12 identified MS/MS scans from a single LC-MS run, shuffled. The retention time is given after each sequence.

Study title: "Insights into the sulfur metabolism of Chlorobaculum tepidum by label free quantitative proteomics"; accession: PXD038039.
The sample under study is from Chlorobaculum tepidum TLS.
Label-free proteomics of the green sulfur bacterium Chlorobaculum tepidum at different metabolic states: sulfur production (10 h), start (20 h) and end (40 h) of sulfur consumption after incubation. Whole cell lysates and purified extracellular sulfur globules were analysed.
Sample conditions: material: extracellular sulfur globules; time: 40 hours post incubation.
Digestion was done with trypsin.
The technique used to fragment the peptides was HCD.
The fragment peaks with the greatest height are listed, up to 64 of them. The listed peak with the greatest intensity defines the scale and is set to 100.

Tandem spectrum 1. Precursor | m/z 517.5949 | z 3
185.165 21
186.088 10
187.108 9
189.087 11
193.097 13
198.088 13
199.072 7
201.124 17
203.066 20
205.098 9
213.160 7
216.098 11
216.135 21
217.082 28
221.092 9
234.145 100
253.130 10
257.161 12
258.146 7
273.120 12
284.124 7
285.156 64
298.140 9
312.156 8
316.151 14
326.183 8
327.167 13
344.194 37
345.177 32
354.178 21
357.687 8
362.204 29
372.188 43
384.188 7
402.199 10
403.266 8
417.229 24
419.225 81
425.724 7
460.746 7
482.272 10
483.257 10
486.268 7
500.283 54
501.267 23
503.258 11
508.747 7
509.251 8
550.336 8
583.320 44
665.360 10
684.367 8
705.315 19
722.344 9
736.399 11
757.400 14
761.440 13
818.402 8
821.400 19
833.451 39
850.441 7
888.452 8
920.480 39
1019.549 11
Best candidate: SDLSEVSPADFAGKK (confidence 0.99)
Fragment annotation: 403.266 y4, 550.336 y5, 665.360 y6, 736.399 y7, 833.451 y8, 417.229 y8++, 920.480 y9, 460.746 y9++, 1019.549 y10, 203.066 b2, 316.151 b3, 298.140 b3-H2O
Likely interfering peptide: FGFTPPNQK, charge 2, m/z 518.27; its peaks: 205.098 b2, 486.268 y4, 583.320 y5, 684.367 y6, 888.452 y8
tR = 34.9 min

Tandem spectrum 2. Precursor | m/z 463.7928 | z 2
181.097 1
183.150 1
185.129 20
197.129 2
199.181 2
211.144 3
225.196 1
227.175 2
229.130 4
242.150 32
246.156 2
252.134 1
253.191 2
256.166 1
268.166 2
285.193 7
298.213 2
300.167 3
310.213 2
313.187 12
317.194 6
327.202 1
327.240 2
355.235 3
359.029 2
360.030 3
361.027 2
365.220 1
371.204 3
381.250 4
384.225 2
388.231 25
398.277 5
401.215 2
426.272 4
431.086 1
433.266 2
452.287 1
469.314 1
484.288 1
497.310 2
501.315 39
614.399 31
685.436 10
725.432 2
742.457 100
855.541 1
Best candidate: ALGALLAAAR (confidence 0.99)
Fragment annotation: 246.156 y2, 317.194 y3, 388.231 y4, 501.315 y5, 614.399 y6, 685.436 y7, 742.457 y8, 855.541 y9, 185.129 b2, 242.150 b3, 313.187 b4, 426.272 b5, 229.130 y2-NH3, 300.167 y3-NH3, 371.204 y4-NH3, 484.288 y5-NH3, 725.432 y8-NH3, 285.193 a4, 398.277 a5, 199.181 internal LL-CO, 227.175 internal LL, 256.166 internal LAA, 298.213 internal ALL, 327.202 internal LAAA, 355.235 internal LGAL
tR = 41.7 min

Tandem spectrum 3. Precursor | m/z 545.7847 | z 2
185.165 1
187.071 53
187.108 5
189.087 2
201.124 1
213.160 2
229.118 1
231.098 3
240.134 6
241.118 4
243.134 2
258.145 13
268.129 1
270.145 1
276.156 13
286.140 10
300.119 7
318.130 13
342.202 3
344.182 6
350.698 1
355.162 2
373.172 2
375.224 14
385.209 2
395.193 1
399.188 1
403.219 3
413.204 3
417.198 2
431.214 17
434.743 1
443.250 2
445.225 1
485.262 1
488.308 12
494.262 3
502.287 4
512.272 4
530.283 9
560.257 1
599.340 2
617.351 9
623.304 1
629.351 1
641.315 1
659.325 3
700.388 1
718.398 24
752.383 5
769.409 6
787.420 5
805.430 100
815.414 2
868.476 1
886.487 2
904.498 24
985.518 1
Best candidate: DAVSTELVEK (confidence 0.99)
Fragment annotation: 276.156 y2, 375.224 y3, 488.308 y4, 617.351 y5, 718.398 y6, 805.430 y7, 403.219 y7++, 904.498 y8, 187.071 b2, 286.140 b3, 373.172 b4, 815.414 b8, 599.340 y5-H2O, 700.388 y6-H2O, 350.698 y6-H2O++, 787.420 y7-H2O, 886.487 y8-H2O, 268.129 b3-H2O, 355.162 b4-H2O, 258.145 a3, 185.165 internal LV-CO, 187.108 internal VS, 189.087 internal ST, 201.124 internal VE-CO, 213.160 internal LV, 229.118 internal VE, 231.098 internal TE, 243.134 internal EL, 300.119 internal STE-H2O, 318.130 internal STE, 342.202 internal ELV, 344.182 internal TEL, 417.198 internal VSTE, 431.214 internal STEL, 443.250 internal TELV
tR = 32.0 min

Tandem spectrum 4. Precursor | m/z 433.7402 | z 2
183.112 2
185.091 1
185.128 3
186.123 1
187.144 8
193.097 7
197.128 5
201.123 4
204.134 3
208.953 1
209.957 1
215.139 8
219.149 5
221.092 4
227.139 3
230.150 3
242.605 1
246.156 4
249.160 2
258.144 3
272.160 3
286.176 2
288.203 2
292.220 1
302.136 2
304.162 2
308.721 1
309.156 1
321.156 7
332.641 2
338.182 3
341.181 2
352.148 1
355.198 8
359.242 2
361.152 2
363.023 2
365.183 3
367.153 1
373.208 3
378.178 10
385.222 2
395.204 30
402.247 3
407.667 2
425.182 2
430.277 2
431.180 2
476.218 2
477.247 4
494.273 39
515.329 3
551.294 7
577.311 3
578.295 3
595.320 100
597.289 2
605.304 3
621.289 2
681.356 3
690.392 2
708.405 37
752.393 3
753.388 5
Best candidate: SAITVGYR (confidence 0.99)
Fragment annotation: 338.182 y2, 395.204 y3, 494.273 y4, 595.320 y5, 708.405 y6, 272.160 b3, 373.208 b4, 321.156 y2-NH3, 378.178 y3-NH3, 477.247 y4-NH3, 577.311 y5-H2O, 578.295 y5-NH3, 690.392 y6-H2O, 355.198 b4-H2O, 183.112 internal TV-H2O, 185.128 internal AI, 187.144 internal IT-CO, 193.097 internal GY-CO, 197.128 internal IT-H2O, 201.123 internal TV, 215.139 internal IT, 221.092 internal GY, 258.144 internal TVG, 286.176 internal AIT
tR = 30.6 min

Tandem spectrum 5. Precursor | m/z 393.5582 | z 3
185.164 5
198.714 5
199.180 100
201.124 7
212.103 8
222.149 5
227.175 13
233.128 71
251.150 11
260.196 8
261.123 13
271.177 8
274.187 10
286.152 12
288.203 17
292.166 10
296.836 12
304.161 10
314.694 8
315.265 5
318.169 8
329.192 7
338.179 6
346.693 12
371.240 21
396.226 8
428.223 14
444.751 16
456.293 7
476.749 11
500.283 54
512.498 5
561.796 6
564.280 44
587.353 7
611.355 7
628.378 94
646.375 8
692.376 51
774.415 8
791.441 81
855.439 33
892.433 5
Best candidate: LLPYKEM[Oxidation]IR (confidence 0.99)
Fragment annotation: 288.203 y2, 564.280 y4, 692.376 y5, 346.693 y5++, 855.439 y6, 428.223 y6++, 476.749 y7++, 318.169 y7+++, 227.175 b2, 271.177 y2-NH3, 371.240 y3-CH4SO, 500.283 y4-CH4SO, 628.378 y5-CH4SO, 314.694 y5-CH4SO++, 338.179 y5-NH3++, 791.441 y6-CH4SO, 396.226 y6-CH4SO++, 444.751 y7-CH4SO++, 199.180 a2
tR = 32.4 min

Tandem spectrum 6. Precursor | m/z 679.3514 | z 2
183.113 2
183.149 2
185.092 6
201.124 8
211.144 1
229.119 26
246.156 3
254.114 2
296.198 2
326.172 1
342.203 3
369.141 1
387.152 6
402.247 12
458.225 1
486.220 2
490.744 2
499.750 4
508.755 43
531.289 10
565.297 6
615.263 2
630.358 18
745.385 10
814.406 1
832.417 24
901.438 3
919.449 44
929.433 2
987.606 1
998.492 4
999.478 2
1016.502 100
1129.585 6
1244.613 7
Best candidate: IDLPSSDVEGVAR (confidence 0.99)
Fragment annotation: 246.156 y2, 402.247 y4, 531.289 y5, 630.358 y6, 745.385 y7, 832.417 y8, 919.449 y9, 1016.502 y10, 508.755 y10++, 1129.585 y11, 565.297 y11++, 1244.613 y12, 229.119 b2, 342.203 b3, 814.406 y8-H2O, 901.438 y9-H2O, 998.492 y10-H2O, 999.478 y10-NH3, 499.750 y10-H2O++, 201.124 a2, 183.149 internal LP-CO, 185.092 internal PS, 211.144 internal LP, 326.172 internal DLP, 387.152 internal PSSD, 486.220 internal PSSDV, 615.263 internal PSSDVE
tR = 36.6 min

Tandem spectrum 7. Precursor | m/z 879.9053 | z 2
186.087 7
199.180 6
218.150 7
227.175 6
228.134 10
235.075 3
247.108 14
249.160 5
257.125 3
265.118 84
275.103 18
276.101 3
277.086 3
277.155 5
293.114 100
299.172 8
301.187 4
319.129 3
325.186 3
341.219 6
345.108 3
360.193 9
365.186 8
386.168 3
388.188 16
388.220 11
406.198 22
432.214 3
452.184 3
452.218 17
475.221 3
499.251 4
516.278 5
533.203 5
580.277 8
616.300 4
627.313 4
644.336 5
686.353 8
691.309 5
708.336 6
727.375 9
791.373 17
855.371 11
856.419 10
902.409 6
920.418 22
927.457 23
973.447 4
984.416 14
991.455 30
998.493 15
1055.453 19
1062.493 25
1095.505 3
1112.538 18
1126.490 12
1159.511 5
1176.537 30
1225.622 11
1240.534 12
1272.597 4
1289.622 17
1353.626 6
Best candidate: EYILNAAEM[Oxidation]QQSM[Oxidation]AK (confidence 0.99)
Fragment annotation: 218.150 y2, 365.186 y3, 452.218 y4, 580.277 y5, 708.336 y6, 855.371 y7, 984.416 y8, 1055.453 y9, 1126.490 y10, 1240.534 y11, 1353.626 y12, 293.114 b2, 406.198 b3, 301.187 y3-CH4SO, 388.220 y4-CH4SO, 516.278 y5-CH4SO, 644.336 y6-CH4SO, 691.309 y6-NH3, 791.373 y7-CH4SO, 920.418 y8-CH4SO, 991.455 y9-CH4SO, 1062.493 y10-CH4SO, 1176.537 y11-CH4SO, 1289.622 y12-CH4SO, 275.103 b2-H2O, 388.188 b3-H2O, 616.300 b5-NH3, 686.353 b6-H2O, 265.118 a2, 186.087 internal NA, 199.180 internal IL-CO, 227.175 internal IL, 228.134 internal LN, 235.075 internal SM[Oxidation], 249.160 internal YI-CO, 257.125 internal QQ, 276.101 internal M[Oxidation]Q, 277.086 internal EM[Oxidation], 277.155 internal YI, 299.172 internal LNA, 341.219 internal ILN, 386.168 internal NAAE, 533.203 internal EM[Oxidation]QQ
tR = 33.5 min

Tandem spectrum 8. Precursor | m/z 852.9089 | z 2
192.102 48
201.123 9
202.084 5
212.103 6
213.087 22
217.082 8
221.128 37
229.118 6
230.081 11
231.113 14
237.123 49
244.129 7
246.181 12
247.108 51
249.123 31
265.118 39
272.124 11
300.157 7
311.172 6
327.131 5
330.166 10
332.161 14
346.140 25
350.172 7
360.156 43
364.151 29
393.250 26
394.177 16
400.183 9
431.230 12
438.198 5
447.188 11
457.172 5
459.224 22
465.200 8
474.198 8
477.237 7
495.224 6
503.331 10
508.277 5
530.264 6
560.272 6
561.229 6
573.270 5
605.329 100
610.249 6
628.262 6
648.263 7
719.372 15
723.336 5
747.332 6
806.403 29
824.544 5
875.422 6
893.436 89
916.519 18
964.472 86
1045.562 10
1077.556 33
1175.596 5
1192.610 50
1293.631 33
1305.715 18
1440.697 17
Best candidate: YTFTDLASSNPDFVK (confidence 0.99)
Fragment annotation: 246.181 y2, 393.250 y3, 508.277 y4, 605.329 y5, 719.372 y6, 806.403 y7, 893.436 y8, 964.472 y9, 1077.556 y10, 1293.631 y12, 1440.697 y13, 265.118 b2, 628.262 b5, 875.422 y8-H2O, 247.108 b2-H2O, 394.177 b3-H2O, 495.224 b4-H2O, 610.249 b5-H2O, 723.336 b6-H2O, 237.123 a2, 201.123 internal DL-CO, 202.084 internal SN, 212.103 internal NP, 213.087 internal PD, 217.082 internal TD, 221.128 internal TF-CO, 229.118 internal DL, 231.113 internal TF-H2O, 249.123 internal TF, 300.157 internal DLA, 327.131 internal NPD, 330.166 internal TDL, 332.161 internal TFT-H2O, 346.140 internal FTD-H2O, 350.172 internal TFT, 360.156 internal PDF, 364.151 internal FTD, 459.224 internal PDFV, 465.200 internal TFTD, 474.198 internal NPDF, 477.237 internal FTDL
tR = 42.4 min

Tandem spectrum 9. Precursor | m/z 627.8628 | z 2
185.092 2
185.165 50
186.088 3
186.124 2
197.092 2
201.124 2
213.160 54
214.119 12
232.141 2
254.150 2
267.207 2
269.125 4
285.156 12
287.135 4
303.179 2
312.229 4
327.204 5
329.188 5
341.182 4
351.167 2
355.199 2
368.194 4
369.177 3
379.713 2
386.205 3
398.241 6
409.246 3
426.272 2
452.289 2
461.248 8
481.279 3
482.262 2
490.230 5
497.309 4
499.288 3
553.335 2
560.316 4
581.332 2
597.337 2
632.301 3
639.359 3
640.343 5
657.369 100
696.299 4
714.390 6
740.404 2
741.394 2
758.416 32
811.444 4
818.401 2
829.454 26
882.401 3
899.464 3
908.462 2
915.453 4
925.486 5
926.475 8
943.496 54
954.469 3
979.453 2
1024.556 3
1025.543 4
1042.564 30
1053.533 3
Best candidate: VLVNATPVGTAGR (confidence 0.99)
Fragment annotation: 232.141 y2, 303.179 y3, 461.248 y5, 560.316 y6, 657.369 y7, 329.188 y7++, 758.416 y8, 379.713 y8++, 829.454 y9, 943.496 y10, 1042.564 y11, 213.160 b2, 312.229 b3, 426.272 b4, 497.309 b5, 639.359 y7-H2O, 640.343 y7-NH3, 740.404 y8-H2O, 741.394 y8-NH3, 811.444 y9-H2O, 925.486 y10-H2O, 926.475 y10-NH3, 1024.556 y11-H2O, 1025.543 y11-NH3, 409.246 b4-NH3, 581.332 b6-NH3, 185.165 a2, 186.088 internal NA, 186.124 internal VN-CO, 214.119 internal VN, 254.150 internal PVG, 269.125 internal NAT-H2O, 285.156 internal VNA, 287.135 internal NAT, 327.204 internal LVN, 355.199 internal TPVG, 386.205 internal VNAT, 398.241 internal LVNA
tR = 33.1 min

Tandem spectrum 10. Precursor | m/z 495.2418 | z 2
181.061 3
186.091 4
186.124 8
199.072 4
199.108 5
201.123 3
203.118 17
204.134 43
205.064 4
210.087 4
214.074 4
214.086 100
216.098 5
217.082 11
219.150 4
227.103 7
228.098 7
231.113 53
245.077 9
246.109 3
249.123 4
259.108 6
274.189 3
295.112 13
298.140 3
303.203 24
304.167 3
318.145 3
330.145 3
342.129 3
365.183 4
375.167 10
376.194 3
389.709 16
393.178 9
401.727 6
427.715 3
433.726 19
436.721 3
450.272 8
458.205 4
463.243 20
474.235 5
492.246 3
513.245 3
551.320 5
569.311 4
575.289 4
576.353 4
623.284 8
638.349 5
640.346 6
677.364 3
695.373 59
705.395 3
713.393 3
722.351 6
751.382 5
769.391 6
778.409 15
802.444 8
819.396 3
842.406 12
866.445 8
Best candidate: FM[Oxidation]GSTFVGK (confidence 0.99)
Fragment annotation: 204.134 y2, 303.203 y3, 450.272 y4, 551.320 y5, 638.349 y6, 695.373 y7, 842.406 y8, 295.112 b2, 186.124 y2-H2O, 677.364 y7-H2O, 778.409 y8-CH4SO, 231.113 b2-CH4SO, 375.167 b4-CH4SO, 623.284 b6-CH4SO, 722.351 b7-CH4SO, 463.243 prec-CH4SO++, 228.098 internal GST-H2O, 246.109 internal GST, 304.167 internal FVG, 393.178 internal GSTF
tR = 31.5 min

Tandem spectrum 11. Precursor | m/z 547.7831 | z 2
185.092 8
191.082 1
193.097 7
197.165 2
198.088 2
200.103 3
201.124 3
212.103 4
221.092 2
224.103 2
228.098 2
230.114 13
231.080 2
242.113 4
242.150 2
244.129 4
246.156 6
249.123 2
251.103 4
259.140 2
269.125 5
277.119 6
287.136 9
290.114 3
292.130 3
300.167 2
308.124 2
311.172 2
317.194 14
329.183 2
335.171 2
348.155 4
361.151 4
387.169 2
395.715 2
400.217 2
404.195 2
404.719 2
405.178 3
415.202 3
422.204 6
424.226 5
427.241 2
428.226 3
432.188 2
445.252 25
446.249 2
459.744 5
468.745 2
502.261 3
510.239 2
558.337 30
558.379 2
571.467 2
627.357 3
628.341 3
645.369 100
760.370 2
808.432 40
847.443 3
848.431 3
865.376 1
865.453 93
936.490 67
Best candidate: SAAGYSLQAAR (confidence 0.99)
Fragment annotation: 246.156 y2, 317.194 y3, 445.252 y4, 558.337 y5, 645.369 y6, 808.432 y7, 404.719 y7++, 865.453 y8, 936.490 y9, 468.745 y9++, 230.114 b3, 287.136 b4, 300.167 y3-NH3, 427.241 y4-H2O, 428.226 y4-NH3, 627.357 y6-H2O, 628.341 y6-NH3, 395.715 y7-H2O++, 847.443 y8-H2O, 848.431 y8-NH3, 424.226 y8-H2O++, 459.744 y9-H2O++, 212.103 b3-H2O, 269.125 b4-H2O, 432.188 b5-H2O, 760.370 b8-H2O, 259.140 a4, 193.097 internal GY-CO, 200.103 internal QA, 201.124 internal SL, 221.092 internal GY, 242.150 internal LQ, 251.103 internal YS, 290.114 internal GYS-H2O, 292.130 internal AGY, 308.124 internal GYS, 311.172 internal SLQ-H2O, 329.183 internal SLQ, 400.217 internal SLQA
tR = 29.1 min

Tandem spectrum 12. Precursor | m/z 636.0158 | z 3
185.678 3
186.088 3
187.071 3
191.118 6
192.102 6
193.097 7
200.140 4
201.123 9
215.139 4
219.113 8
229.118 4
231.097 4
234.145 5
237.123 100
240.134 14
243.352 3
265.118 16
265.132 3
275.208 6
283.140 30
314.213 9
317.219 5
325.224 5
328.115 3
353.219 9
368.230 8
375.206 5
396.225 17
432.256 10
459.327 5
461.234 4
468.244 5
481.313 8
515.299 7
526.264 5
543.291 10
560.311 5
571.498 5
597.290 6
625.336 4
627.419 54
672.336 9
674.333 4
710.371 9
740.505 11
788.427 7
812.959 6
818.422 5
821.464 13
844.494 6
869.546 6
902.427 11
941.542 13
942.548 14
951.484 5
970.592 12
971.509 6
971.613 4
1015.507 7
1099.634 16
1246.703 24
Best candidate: TYPANLFETEIPAALKK (confidence 0.99)
Fragment annotation: 275.208 y2, 459.327 y4, 627.419 y6, 314.213 y6++, 740.505 y7, 869.546 y8, 970.592 y9, 1099.634 y10, 1246.703 y11, 821.464 y15++, 265.118 b2, 237.123 a2, 186.088 internal AN, 231.097 internal ET, 240.134 internal PAA, 283.140 internal PAN, 353.219 internal IPAA, 396.225 internal PANL, 481.313 internal PAALK, 543.291 internal PANLF, 672.336 internal PANLFE
tR = 44.8 min